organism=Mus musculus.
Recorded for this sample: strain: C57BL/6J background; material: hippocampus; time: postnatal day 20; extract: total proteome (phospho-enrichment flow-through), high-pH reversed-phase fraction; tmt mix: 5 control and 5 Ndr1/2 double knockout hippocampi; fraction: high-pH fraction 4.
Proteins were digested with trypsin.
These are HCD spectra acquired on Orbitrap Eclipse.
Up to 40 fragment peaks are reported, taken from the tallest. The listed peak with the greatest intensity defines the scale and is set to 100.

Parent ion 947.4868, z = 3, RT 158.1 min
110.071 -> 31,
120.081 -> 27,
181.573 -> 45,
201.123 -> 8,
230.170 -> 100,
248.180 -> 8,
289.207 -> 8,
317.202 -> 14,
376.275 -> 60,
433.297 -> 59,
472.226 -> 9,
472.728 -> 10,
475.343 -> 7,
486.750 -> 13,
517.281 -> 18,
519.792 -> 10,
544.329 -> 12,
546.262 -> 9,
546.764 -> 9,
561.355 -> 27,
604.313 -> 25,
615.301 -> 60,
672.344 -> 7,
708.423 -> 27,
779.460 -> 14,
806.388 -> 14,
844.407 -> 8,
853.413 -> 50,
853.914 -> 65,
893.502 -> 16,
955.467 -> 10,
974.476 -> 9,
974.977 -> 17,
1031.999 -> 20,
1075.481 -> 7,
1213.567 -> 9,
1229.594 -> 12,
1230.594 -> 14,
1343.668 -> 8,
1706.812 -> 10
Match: (tmt)-SAESPRDAADLFTDLENAFQGK(tmt) (0.99)
Modifications: a TMT 6/10/11-plex tag on the N-terminus and a TMT 6/10/11-plex tag on K22 | Molecular formula: C118[13C]8H196N30[15N]2O42 | Calculated monoisotopic mass: 2839.4394 Da | Precursor mass error: -0.3 ppm | Matched intensity: 75% | Cleavages seen: 12 of 21 | Residues whose order the peaks leave open: A2-E3, P5-D7, A8-D10, L11-D14, L15-E16
Marked peaks:
imm F 120.081
intact tag 230.170
a1 289.207
b1 317.202
y1 376.275
y2 433.297
b7^2 486.750
b3 517.281
y3-NH3 544.329
y3 561.355
b4 604.313
b10^2 615.301
y4 708.423
y5 779.460
b14-H2O^2 844.407
b14^2 853.413
b14^2 isotope 853.914
y6 893.502
b7-NH3 955.467
b16^2 974.476
b16^2 isotope 974.977
b10 1229.594
b10 isotope 1230.594